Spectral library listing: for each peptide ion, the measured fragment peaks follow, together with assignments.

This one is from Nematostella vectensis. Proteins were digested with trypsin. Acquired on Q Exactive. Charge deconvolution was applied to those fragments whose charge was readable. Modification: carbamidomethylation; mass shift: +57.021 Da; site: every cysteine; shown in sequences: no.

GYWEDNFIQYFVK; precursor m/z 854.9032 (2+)
120.081:2742 = Imm-F,129.102:1450 = y1-H2O,130.066:922,
130.087:1097 = y1-NH3,132.081:829,136.076:2703 = Imm-Y,
147.113:1874 = y1,155.081:457,159.092:10000 = Imm-W,
170.060:1189,175.119:572,177.103:537,
183.113:246,187.087:764,187.145:270,
193.097:1746 = a2,199.181:292,200.139:1108,
201.123:215,205.097:620,215.139:216,
216.101:479,221.092:641 = b2,228.133:629,
230.078:281 = DN internal,233.165:573 = FI-CO internal,242.149:227 = IQ internal,
244.165:706,246.181:1220 = y2,261.160:294 = FI internal,
288.134:253 = WE-CO internal,299.103:775,311.138:267 = YF internal,
316.128:1013 = WE internal,318.181:767,343.160:563,
393.250:1954 = y3,405.211:223 = IQY internal,407.174:925 = b3,
414.132:515,431.156:574 = WED internal,556.314:2620 = y4,
666.351:237,667.348:884 = y5-NH3,684.373:1597 = y5,
748.252:233 = b6-NH3,758.415:251,780.448:269,
794.908:480,797.455:1902 = y6,845.455:436,
933.483:253,944.515:609,952.470:221,
1020.571:246,1058.574:1134 = y8,1066.045:559,
1173.590:3264 = y9,1175.610:216,1197.594:220,
1284.620:234 = y10-H2O,1285.639:272,1302.637:3567 = y10,
1488.711:435 = y11
Conf.: 0.99